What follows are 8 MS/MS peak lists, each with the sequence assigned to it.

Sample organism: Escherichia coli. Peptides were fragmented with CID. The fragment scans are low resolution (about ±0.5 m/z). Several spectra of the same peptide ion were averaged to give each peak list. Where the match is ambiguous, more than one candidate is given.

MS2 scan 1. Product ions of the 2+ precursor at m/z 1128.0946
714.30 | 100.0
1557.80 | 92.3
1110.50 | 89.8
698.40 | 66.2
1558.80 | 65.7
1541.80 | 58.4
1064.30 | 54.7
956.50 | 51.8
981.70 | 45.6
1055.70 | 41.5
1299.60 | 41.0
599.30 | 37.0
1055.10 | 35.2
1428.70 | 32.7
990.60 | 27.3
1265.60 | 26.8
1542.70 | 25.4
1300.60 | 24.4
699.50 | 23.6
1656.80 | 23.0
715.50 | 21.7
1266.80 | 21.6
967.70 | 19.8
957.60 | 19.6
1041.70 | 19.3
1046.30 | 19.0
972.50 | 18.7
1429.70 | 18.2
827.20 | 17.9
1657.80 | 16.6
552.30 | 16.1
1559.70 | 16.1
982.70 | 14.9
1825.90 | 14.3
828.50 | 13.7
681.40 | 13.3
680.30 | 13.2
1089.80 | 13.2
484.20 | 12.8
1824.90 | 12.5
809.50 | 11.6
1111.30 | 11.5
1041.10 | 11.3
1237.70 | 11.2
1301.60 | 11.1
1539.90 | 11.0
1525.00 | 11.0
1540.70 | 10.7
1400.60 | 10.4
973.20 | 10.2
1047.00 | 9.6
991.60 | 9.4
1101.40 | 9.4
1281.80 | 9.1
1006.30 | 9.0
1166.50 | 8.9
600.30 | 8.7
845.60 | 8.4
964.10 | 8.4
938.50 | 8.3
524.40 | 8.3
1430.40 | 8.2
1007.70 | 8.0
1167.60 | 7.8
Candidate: VLRDDDNKPLVYEPGLHFK
Match probability: 99%
Lower-ranked matches: nothing close
Calculated monoisotopic mass: 2254.1746 Da | Bonds covered: 11 of 18 | Source protein: Modulator of FtsH protease HflC (hflC, P0ABC3) | Residues: 37-55
Annotated peaks: 484.20 is b4, 599.30 is b5, 600.30 is b5+i, 680.30 is y6-H2O, 681.40 is y6-NH3, 698.40 is y6, 699.50 is y6+i, 714.30 is b6, 938.50 is b8-H2O, 956.50 is b8, 957.60 is b8+i, 972.50 is y8-H2O, 981.70 is b17^2, 990.60 is y8, 991.60 is y8+i, 1055.10 is b18^2, 1166.50 is b10, 1167.60 is b10+i, 1237.70 is a11, 1265.60 is b11, 1299.60 is y11, 1300.60 is y11+i, 1428.70 is b12, 1429.70 is b12+i, 1541.80 is y13, 1542.70 is y13+i, 1557.80 is b13, 1558.80 is b13+i, 1656.80 is y14, 1657.80 is y14+i, 1824.90 is b16, 1825.90 is b16+i

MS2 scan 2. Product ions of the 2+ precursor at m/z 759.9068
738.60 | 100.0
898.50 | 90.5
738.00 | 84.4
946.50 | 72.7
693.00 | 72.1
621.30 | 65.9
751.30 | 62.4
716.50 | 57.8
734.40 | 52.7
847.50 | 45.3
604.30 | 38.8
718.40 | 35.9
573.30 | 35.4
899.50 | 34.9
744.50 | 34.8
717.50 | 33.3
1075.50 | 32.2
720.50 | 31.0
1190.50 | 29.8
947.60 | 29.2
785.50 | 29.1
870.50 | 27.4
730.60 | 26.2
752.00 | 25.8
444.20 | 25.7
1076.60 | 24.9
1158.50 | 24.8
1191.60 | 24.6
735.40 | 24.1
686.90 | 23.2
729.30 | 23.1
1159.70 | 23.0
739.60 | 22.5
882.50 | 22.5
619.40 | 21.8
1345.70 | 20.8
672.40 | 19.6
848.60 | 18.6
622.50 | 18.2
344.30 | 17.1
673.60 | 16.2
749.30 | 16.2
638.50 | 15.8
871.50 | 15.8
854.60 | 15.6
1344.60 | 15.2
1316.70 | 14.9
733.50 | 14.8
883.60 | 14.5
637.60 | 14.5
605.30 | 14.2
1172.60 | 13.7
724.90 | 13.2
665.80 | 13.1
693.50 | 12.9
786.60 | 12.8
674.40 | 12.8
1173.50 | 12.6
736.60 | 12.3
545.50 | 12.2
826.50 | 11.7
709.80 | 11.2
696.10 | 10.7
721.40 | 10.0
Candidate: TARDEVILPYWR
Match probability: 99%
Lower-ranked matches: nothing close
Calculated monoisotopic mass: 1517.7991 Da | Bonds covered: 8 of 11 | Source protein: Adenylosuccinate lyase (purB, P0AB89) | Residues: 137-148
Annotated peaks: 444.20 is b4, 573.30 is b5, 604.30 is y4-NH3, 605.30 is y4-NH3+i, 621.30 is y4, 672.40 is b6, 734.40 is y5, 735.40 is y5+i, 751.30 is prec-H2O^2, 785.50 is b7, 786.60 is b7+i, 847.50 is y6, 848.60 is y6+i, 870.50 is a8, 898.50 is b8, 899.50 is b8+i, 946.50 is y7, 947.60 is y7+i, 1075.50 is y8, 1076.60 is y8+i, 1158.50 is b10, 1172.60 is y9-H2O, 1173.50 is y9-H2O+i, 1190.50 is y9, 1191.60 is y9+i, 1316.70 is a11, 1344.60 is b11

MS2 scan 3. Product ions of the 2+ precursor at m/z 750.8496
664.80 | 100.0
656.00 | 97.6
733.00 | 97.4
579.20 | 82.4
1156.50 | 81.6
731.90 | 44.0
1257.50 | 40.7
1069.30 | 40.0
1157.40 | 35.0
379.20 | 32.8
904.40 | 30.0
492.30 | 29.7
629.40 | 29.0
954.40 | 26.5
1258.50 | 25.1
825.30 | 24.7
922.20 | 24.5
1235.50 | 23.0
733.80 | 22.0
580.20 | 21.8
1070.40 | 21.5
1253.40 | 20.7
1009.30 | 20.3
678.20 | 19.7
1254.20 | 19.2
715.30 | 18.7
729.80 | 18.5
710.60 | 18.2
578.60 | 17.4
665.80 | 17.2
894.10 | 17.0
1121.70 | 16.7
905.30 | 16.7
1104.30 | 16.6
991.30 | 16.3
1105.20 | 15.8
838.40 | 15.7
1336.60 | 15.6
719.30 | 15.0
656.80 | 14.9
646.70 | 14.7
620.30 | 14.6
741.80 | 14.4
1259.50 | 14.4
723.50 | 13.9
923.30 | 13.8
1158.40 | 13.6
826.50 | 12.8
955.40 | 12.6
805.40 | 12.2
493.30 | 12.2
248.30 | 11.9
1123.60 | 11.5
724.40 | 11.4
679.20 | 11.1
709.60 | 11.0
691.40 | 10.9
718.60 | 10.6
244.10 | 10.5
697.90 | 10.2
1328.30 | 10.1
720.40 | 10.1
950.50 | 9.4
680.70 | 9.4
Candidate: TAATSDEM(+15.99)VSLMTK
Match probability: 99%
Lower-ranked matches: nothing close
Calculated monoisotopic mass: 1499.6847 Da | Bonds covered: 11 of 13 | Source protein: Bifunctional polyhydroxybutyrate synthase / ABC transporter periplasmic binding protein (ydcS, P76108) | Residues: 72-85
Annotated peaks: 244.10 is b3, 248.30 is y2, 379.20 is y3, 492.30 is y4, 493.30 is y4+i, 579.20 is y5, 580.20 is y5+i, 629.40 is y11^2, 664.80 is y12^2, 678.20 is y6, 679.20 is y6+i, 741.80 is prec-H2O^2, 825.30 is y7, 904.40 is b9-H2O, 905.30 is b9-H2O+i, 922.20 is b9, 923.30 is b9+i, 954.40 is y8, 955.40 is y8+i, 991.30 is b10-H2O, 1009.30 is b10, 1069.30 is y9, 1070.40 is y9+i, 1104.30 is b11-H2O, 1156.50 is y10, 1157.40 is y10+i, 1235.50 is b12-H2O, 1253.40 is b12, 1257.50 is y11, 1258.50 is y11+i, 1336.60 is b13-H2O

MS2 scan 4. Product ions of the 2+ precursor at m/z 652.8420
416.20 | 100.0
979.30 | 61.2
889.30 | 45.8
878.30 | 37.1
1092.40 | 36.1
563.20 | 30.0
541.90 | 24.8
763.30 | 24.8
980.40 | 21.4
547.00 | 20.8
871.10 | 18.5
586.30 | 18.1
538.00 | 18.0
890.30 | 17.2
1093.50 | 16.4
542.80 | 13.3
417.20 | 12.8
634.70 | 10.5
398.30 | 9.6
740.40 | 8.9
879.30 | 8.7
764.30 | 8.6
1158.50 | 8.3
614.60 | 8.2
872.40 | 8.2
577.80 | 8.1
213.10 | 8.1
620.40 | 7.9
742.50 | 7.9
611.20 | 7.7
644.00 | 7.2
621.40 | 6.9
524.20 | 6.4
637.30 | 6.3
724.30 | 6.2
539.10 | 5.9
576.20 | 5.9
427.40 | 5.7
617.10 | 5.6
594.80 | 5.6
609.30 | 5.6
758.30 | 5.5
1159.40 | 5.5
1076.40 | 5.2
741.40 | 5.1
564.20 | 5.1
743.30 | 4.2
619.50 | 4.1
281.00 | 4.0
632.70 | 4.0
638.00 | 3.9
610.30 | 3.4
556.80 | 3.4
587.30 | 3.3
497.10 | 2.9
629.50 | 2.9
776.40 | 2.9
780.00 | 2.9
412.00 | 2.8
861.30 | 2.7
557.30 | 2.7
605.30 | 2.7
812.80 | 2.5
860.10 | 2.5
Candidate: VLITDLSM(+15.99)PGDK
Match probability: 99%
Lower-ranked matches: nothing close
Calculated monoisotopic mass: 1303.6694 Da | Bonds covered: 7 of 11 | Source protein: Transcriptional regulatory protein RcsB (rcsB, P0DMC7) | Residues: 52-63
Annotated peaks: 213.10 is b2, 416.20 is y4, 417.20 is y4+i, 427.40 is b4, 524.20 is b5-H2O, 547.00 is y10^2, 563.20 is y5, 564.20 is y5+i, 637.30 is b6-H2O, 724.30 is b7-H2O, 742.50 is b7, 763.30 is y7, 764.30 is y7+i, 878.30 is y8, 879.30 is y8+i, 889.30 is b8, 890.30 is b8+i, 979.30 is y9, 980.40 is y9+i, 1092.40 is y10, 1093.50 is y10+i, 1158.50 is b11, 1159.40 is b11+i

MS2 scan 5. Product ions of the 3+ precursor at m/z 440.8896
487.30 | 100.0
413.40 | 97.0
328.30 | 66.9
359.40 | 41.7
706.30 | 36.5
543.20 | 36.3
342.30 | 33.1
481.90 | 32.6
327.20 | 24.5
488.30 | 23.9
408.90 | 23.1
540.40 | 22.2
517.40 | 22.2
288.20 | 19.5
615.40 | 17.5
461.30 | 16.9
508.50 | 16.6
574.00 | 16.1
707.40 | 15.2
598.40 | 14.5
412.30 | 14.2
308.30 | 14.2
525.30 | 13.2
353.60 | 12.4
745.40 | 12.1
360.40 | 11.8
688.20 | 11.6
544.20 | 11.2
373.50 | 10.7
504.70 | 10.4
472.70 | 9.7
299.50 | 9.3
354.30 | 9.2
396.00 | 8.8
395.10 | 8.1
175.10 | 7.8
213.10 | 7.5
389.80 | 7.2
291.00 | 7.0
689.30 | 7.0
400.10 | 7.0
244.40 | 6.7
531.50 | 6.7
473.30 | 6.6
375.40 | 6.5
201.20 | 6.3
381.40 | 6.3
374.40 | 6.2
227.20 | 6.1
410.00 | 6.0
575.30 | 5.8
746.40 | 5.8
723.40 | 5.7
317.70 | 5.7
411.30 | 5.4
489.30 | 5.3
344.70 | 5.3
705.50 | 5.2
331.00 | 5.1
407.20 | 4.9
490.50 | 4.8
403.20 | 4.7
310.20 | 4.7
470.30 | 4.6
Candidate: QIADDYQQALR
Match probability: 99%
Lower-ranked matches: nothing close
Calculated monoisotopic mass: 1319.6470 Da | Bonds covered: 8 of 10 | Source protein: 6-phosphogluconate dehydrogenase, decarboxylating (gnd, P00350) | Residues: 395-405
Annotated peaks: 175.10 is y1, 288.20 is y2, 308.30 is y5^2, 353.60 is b6^2, 359.40 is y3, 360.40 is y3+i, 389.80 is y6^2, 408.90 is b7-H2O^2, 470.30 is y4-NH3, 472.70 is b8-H2O^2, 481.90 is b8^2, 487.30 is y4, 488.30 is y4+i, 504.70 is y8^2, 517.40 is b9^2, 540.40 is y9^2, 543.20 is b5, 544.20 is b5+i, 574.00 is b10^2, 615.40 is y5, 706.30 is b6, 707.40 is b6+i

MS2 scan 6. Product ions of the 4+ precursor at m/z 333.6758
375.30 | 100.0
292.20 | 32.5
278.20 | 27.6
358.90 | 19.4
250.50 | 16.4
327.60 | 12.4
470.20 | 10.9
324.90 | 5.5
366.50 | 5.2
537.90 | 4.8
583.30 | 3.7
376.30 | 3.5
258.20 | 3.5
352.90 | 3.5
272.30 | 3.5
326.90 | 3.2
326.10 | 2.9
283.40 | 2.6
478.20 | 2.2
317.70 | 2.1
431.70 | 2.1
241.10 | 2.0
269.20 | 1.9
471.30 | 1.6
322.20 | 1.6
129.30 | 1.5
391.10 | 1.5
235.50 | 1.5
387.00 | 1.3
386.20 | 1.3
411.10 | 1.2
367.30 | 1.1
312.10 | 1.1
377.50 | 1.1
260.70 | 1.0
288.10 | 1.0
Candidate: TRPDLPNHEPR
Match probability: 99%
Lower-ranked matches: nothing close
Calculated monoisotopic mass: 1330.6742 Da | Bonds covered: 4 of 10
Annotated peaks: 241.10 is b2-NH3, 250.50 is y6^3, 258.20 is b2, 272.30 is y2, 292.20 is b5^2, 358.90 is y9^3, 375.30 is y6^2, 431.70 is y7^2, 470.20 is b4, 471.30 is b4+i, 537.90 is y9^2, 583.30 is b5

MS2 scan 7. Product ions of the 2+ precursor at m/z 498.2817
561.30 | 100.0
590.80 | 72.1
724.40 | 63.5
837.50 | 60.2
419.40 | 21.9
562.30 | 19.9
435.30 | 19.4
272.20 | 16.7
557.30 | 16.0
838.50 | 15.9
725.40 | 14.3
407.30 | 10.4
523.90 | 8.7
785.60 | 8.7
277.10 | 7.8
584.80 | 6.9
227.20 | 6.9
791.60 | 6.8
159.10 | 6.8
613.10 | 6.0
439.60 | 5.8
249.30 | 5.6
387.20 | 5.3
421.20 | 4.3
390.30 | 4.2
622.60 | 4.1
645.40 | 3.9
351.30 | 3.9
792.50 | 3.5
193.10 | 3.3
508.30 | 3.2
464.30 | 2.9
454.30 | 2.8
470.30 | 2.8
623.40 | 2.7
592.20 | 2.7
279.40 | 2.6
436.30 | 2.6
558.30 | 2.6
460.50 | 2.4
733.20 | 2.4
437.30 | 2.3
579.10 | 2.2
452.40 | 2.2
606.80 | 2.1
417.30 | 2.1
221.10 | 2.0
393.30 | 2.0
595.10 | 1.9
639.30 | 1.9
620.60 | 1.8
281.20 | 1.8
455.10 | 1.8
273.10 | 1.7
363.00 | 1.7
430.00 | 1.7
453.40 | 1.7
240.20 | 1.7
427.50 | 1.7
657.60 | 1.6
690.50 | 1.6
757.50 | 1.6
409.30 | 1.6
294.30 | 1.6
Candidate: SALYPIFGK
Match probability: 99%
Lower-ranked matches: nothing close
Calculated monoisotopic mass: 994.5488 Da | Bonds covered: 5 of 8 | Source protein: High-affinity choline transport protein (betT, P0ABC9) | Residues: 176-184
Annotated peaks: 159.10 is b2, 272.20 is b3, 351.30 is y3, 407.30 is a4, 417.30 is b4-H2O, 419.40 is y7^2, 435.30 is b4, 436.30 is b4+i, 464.30 is y4, 561.30 is y5, 562.30 is y5+i, 645.40 is b6, 724.40 is y6, 725.40 is y6+i, 837.50 is y7, 838.50 is y7+i

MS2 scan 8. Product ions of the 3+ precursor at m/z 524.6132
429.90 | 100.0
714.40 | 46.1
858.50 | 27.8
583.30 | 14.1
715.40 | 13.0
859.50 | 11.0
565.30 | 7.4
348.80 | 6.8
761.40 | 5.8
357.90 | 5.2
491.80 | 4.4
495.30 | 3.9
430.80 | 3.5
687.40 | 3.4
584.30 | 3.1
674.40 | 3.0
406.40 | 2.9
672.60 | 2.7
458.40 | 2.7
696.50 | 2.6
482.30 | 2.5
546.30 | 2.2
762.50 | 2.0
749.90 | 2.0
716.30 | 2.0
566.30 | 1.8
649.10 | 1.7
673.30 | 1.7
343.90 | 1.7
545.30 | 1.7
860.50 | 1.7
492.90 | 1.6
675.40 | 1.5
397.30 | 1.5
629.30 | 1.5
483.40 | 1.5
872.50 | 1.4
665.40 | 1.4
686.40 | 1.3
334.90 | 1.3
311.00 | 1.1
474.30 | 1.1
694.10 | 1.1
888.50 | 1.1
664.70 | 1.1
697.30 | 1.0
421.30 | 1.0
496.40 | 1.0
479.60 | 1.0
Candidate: RVPETMPPQLFEK
Match probability: 99%
Lower-ranked matches: nothing close
Calculated monoisotopic mass: 1570.8177 Da | Bonds covered: 4 of 12 | Source protein: NAD(P)H dehydrogenase (quinone) (wrbA, P0A8G6) | Residues: 38-50
Annotated peaks: 348.80 is b6-H2O^2, 357.90 is b6^2, 406.40 is b7^2, 429.90 is y7^2, 482.30 is b4, 495.30 is y8^2, 565.30 is b5-H2O, 566.30 is b5-H2O+i, 583.30 is b5, 584.30 is b5+i, 714.40 is b6, 715.40 is b6+i, 761.40 is y6, 762.50 is y6+i, 858.50 is y7, 859.50 is y7+i